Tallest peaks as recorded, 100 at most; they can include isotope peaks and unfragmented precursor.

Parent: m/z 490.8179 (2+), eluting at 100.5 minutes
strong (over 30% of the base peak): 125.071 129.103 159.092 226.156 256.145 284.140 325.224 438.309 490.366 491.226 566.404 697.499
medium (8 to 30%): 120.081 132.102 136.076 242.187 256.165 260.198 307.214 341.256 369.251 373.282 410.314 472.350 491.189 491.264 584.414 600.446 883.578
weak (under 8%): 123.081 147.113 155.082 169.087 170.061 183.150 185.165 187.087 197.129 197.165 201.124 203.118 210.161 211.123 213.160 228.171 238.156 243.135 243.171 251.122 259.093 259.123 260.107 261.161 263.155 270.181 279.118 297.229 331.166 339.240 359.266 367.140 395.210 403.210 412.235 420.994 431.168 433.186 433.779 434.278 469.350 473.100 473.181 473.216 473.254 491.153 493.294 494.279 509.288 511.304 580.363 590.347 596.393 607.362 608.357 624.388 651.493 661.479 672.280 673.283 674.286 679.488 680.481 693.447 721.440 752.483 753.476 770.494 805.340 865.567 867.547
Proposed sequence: PWPKVLKI (confident, 99%)
Modified residues: none
Formula: C50H81N11O9
Explained intensity: 46%
Source protein: Protein 4.1 (EPB41, P11171)
Location: 433-440
Taxon: Homo sapiens
Measured neutral mass: 979.621 Da
Order not shown by the fragments: none
Marked peaks:
m/z 132.102: y1
m/z 159.092: Imm-W
m/z 242.187: y2-H2O
m/z 243.171: y2-NH3
m/z 256.145: a2
m/z 260.198: y2
m/z 284.140: b2
m/z 325.224: PKV internal
m/z 341.256: KVL internal
m/z 373.282: y3
m/z 412.235: WPK internal
m/z 433.779: y7-NH3++
m/z 438.309: PKVL internal
m/z 469.350: KVLK internal
m/z 472.350: y4
m/z 509.288: b4
m/z 511.304: WPKV internal
m/z 566.404: PKVLK internal
m/z 580.363: a5
m/z 590.347: b5-H2O
m/z 600.446: y5
m/z 608.357: b5
m/z 693.447: a6
m/z 697.499: y6
m/z 721.440: b6
m/z 883.578: y7

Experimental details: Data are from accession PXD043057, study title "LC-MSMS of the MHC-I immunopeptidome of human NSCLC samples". The biological material was derived from Homo sapiens. Recorded for this sample: material: lung tumor tissue; clinical group: non-small cell lung carcinoma; extract: MHC class I immunoprecipitation (W6/32), eluted peptides. No protease digestion was performed before the peptides were measured. Instrument: orbitrap.